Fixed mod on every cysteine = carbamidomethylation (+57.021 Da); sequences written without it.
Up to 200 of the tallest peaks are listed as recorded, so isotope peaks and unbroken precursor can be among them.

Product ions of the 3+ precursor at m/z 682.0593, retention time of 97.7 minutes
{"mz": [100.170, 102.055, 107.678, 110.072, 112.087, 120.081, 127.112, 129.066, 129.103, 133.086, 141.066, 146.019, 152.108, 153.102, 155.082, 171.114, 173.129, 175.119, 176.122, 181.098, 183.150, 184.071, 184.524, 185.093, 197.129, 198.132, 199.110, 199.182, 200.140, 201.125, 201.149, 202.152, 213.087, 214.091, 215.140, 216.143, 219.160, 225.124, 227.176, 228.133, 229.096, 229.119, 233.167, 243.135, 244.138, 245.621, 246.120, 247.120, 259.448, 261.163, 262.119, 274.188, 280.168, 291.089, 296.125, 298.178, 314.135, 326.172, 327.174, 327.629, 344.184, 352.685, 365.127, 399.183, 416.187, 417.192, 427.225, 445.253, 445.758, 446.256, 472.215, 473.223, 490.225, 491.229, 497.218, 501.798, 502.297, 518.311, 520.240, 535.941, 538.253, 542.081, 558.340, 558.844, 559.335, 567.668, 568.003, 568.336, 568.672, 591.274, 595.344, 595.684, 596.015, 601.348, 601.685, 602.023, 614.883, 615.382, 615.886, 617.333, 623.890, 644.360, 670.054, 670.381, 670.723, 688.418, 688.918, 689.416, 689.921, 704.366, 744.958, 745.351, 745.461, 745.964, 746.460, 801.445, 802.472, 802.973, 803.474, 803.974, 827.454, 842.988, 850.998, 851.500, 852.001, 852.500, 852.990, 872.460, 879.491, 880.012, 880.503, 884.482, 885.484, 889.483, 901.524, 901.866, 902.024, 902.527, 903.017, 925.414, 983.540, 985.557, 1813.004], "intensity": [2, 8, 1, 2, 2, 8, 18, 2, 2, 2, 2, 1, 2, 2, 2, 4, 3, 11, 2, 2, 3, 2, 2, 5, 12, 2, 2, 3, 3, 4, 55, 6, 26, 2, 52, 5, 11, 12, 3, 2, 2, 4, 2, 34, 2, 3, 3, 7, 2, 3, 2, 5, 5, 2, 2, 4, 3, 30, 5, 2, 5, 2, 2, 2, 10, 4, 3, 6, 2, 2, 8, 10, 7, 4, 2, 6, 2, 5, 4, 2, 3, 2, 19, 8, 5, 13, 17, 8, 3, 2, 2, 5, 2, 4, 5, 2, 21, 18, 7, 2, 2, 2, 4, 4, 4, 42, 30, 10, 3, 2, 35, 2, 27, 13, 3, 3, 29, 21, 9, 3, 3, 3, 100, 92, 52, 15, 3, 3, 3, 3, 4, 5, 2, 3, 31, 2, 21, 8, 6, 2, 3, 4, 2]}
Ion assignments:
175.12,y1
274.19,y2
518.31,y4
445.25,y8^2
501.80,y9^2
558.34,y10^2
614.88,y11^2
688.42,y12^2
744.96,y13^2
802.47,y14^2
851.00,y15^2
567.67,y15^3
901.52,y16^2
601.35,y16^3
243.14,b2
344.18,b3
801.45,y7-17
985.56,y9-17
225.12,b2-18
326.17,b3-18
538.25,b5-18
102.06,a1
215.14,a2
171.11,internal TP-28
181.10,internal TP-18
185.09,internal PD-28
199.11,internal TP
199.18,internal IL-28
201.13,internal DL-28
213.09,internal PD
227.18,internal IL
229.12,internal DL
233.17,internal LF-28
261.16,internal LF
296.13,internal TPD-18
314.14,internal TPD
112.09,R-17 immonium
120.08,F immonium
176.12,y1+i
214.09,internal PD+i
216.14,a2+i
244.14,b2+i
327.17,b3-18+i
445.76,y8^2+i
502.30,y9^2+i
558.84,y10^2+i
568.00,y15^3+i
568.34,y15^3+2i
568.67,y15^3+3i
601.69,y16^3+i
602.02,y16^3+2i
615.38,y11^2+i
615.89,y11^2+2i
688.92,y12^2+i
689.42,y12^2+2i
689.92,y12^2+3i
745.46,y13^2+i
745.96,y13^2+2i
746.46,y13^2+3i
802.97,y14^2+i
803.47,y14^2+2i
803.97,y14^2+3i
851.50,y15^2+i
852.00,y15^2+2i
852.50,y15^2+3i
902.02,y16^2+i
902.53,y16^2+2i
Match: ELTPDLFILLASGRPFVR (high)
Mods: none; Molecular formula: C96H154N24O25; Precursor mass error: +2.1 ppm; Cleavages seen: 12 of 17; Observed mass: 2043.156 Da; Order not shown by the fragments: E1-L2, A11-R14, P15-F16

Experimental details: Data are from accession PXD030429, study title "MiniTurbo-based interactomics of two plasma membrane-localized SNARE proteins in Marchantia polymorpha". The biological material was derived from Marchantia polymorpha. The protease here was trypsin. Recorded with HCD fragmentation (instrument: Q Exactive).